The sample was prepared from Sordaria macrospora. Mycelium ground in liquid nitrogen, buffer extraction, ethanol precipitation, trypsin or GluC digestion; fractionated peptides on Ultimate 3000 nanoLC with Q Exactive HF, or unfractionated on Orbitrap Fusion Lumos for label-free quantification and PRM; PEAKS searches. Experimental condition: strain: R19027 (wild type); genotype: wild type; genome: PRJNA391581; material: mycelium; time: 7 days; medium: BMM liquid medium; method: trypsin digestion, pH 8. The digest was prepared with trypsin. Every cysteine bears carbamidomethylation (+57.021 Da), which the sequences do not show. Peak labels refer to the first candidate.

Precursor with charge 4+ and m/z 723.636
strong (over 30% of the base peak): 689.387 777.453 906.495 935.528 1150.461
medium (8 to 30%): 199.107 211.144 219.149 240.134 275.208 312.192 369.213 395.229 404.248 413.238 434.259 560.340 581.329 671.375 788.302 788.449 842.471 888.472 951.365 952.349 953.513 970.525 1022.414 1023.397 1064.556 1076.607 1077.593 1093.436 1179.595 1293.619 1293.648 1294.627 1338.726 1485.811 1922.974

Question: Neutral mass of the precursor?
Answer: 2890.515 Da, found by subtracting 1.00728 from the m/z and multiplying the difference by 4.

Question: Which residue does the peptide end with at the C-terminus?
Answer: K, that is, lysine.

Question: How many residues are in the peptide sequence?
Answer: Residue count: 26.

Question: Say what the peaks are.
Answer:
689.387 → y6
935.528 → y8
1064.556 → y9
1179.595 → y10
560.340 → y5
788.449 → y7
199.107 → b2
312.192 → b3
842.471 → b8
275.208 → y2
395.229 → b4-H2O
413.238 → b4
970.525 → b9
1485.811 → b14
211.144 → internal PI
1293.619 → y11
671.375 → y6-H2O
1338.726 → b13
404.248 → y3
369.213 → internal PITG
953.513 → b9-NH3

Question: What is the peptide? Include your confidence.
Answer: TPITGPFKQPTGLFINN(+0.98)EFVEGVEKK (confidence 0.90); else TPITGPFKQPTGLFIN(+0.98)NEFVEGVEKK (confidence 0.05)
The fragments leave the site open.

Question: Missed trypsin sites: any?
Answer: The sequence shows 2: after K8 and K25.

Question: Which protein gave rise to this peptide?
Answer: Aldehyde dehydrogenase (SMACR_08869, A0A8S8ZEQ2), residues 11 to 36.

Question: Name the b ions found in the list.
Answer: b2, b3, b4, b8, b9, b13 and b14.

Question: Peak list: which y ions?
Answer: y2, y3, y5, y6, y7, y8, y9, y10 and y11.